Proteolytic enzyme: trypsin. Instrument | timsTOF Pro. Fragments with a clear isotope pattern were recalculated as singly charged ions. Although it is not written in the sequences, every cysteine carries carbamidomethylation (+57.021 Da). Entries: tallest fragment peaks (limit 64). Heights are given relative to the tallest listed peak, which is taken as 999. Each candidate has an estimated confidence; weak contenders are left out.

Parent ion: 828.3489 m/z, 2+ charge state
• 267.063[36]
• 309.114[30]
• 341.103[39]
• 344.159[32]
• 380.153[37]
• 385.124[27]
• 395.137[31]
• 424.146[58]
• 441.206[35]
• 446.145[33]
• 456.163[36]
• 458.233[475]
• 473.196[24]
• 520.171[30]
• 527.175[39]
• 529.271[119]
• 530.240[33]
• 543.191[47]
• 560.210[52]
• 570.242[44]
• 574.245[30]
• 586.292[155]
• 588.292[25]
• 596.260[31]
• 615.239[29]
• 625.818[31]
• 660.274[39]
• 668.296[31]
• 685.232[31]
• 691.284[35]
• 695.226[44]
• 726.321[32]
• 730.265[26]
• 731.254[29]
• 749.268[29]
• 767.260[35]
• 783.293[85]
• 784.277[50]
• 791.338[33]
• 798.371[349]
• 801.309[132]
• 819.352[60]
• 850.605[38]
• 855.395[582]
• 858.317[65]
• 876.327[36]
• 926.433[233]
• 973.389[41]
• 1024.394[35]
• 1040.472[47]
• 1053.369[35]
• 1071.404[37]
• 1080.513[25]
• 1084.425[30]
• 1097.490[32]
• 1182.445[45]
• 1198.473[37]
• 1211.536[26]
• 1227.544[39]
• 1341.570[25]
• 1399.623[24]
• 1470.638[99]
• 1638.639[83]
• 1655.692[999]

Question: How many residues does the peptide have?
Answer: It contains 18 residues.

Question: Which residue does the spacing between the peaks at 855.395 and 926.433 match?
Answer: Between the peaks lies a gap of 71.038, matching alanine (A), for which the residue mass is 71.037.

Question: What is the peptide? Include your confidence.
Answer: GEAGDEGNAGPDGAPGER
How sure: 0.99

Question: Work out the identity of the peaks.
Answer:
344.159: y3-NH3
441.206: y4-NH3
458.233: y4
529.271: y5
586.292: y6
691.284: y15-NH3 2+
726.321: y16-H2O 2+
730.265: b8
783.293: b9-H2O
784.277: b9-NH3
791.338: y17-NH3 2+
798.371: y8
801.309: b9
819.352: precursor-H2O 2+
855.395: y9
858.317: b10
926.433: y10
1040.472: y11
1053.369: b12-NH3
1097.490: y12
1198.473: b14
1341.570: y14
1655.692: precursor

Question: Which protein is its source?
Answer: Collagen alpha-1(VI) chain (Col6a1, Q04857), residues 406 to 423.

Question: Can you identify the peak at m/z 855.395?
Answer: m/z 855.395 corresponds to y9, i.e. the last 9 residues (GPDGAPGER), charge 1+.